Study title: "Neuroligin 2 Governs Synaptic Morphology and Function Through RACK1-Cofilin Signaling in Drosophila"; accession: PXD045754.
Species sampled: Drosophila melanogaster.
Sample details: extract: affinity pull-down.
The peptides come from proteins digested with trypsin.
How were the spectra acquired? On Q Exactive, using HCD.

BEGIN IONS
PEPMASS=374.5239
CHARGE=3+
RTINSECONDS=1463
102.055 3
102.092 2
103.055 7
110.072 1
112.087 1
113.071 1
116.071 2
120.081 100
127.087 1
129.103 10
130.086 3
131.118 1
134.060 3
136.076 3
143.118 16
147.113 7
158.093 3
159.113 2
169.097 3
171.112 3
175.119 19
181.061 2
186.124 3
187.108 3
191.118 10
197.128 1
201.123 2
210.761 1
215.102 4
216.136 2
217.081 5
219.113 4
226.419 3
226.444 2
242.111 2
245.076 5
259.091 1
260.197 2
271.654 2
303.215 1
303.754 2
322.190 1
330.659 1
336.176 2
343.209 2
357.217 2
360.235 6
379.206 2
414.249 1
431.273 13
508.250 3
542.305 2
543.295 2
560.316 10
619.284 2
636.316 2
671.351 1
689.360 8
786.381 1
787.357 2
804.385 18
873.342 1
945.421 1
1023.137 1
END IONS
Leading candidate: FAVDEEAGKR
Est. probability: 0.99
Molecular formula: C48H76N14O17 | Calculated monoisotopic mass: 1120.5513 Da | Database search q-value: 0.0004 | Precursor neutral mass: 1120.550 Da
Annotated peaks:
m/z 102.055: imm(E)
m/z 112.087: imm(R-NH3)
m/z 120.081: imm(F)
m/z 143.118: int(AV-CO)
m/z 158.093: y1-NH3
m/z 171.112: int(AV)
m/z 175.119: y1
m/z 186.124: int(GK)
m/z 187.108: int(VD-CO)
m/z 191.118: a2
m/z 215.102: int(VD)
m/z 217.081: int(DE-CO)
m/z 219.113: b2
m/z 245.076: int(DE)
m/z 259.091: int(EE)
m/z 271.654: y5-H2O^2
m/z 303.215: y2
m/z 336.176: y6-H2O^2
m/z 343.209: y3-NH3
m/z 360.235: y3
m/z 414.249: y4-NH3
m/z 431.273: y4
m/z 542.305: y5-H2O
m/z 560.316: y5
m/z 671.351: y6-H2O
m/z 689.360: y6
m/z 786.381: y7-H2O
m/z 787.357: y7-NH3
m/z 804.385: y7